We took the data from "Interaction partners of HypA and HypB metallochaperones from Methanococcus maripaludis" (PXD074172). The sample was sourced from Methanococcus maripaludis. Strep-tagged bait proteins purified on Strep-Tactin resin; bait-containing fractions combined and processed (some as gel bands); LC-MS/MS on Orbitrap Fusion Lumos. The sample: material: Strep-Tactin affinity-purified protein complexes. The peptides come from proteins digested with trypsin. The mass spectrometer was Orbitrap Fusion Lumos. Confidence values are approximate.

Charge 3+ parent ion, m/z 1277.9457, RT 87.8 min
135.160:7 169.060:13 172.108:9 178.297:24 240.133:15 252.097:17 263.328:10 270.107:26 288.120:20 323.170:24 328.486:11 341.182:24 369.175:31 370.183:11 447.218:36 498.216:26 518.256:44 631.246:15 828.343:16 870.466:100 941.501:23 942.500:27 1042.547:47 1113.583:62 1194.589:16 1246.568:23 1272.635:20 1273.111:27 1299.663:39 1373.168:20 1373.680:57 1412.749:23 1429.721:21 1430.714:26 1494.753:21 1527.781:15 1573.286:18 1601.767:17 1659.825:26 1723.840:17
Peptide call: EGTVEDGSAQITVSASAESDEIKDLWATAPAAIAGQDK (prob. 90%)
Chemical formula: C162H259N43O64; Theoretical neutral mass: 3830.8334 Da; Precursor error: -4.7 ppm; Bond coverage: 14 of 37; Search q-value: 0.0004; Protein's organism: Methanococcus maripaludis; Measured neutral mass: 3830.815 Da; Residues whose order the peaks leave open: E1-T3, V4-D6, G7-Q10, T12-V13, S14-K23, P30-I33, G35-K38
Fragment assignments:
b2-H2O	169.060
APA internal	240.133
b3-H2O	270.107
b3	288.120
ATAP internal	341.182
b4-H2O	369.175
y4	447.218
b5-H2O	498.216
y5	518.256
b6	631.246
b9-H2O	828.343
y9	870.466
y10	941.501
y10 iso1	942.500
y11	1042.547
y12	1113.583
y25(2+)	1273.111
y13	1299.663
y27(2+)	1373.168
y27(2+) iso1	1373.680
y14	1412.749
y28(2+)	1429.721
y15	1527.781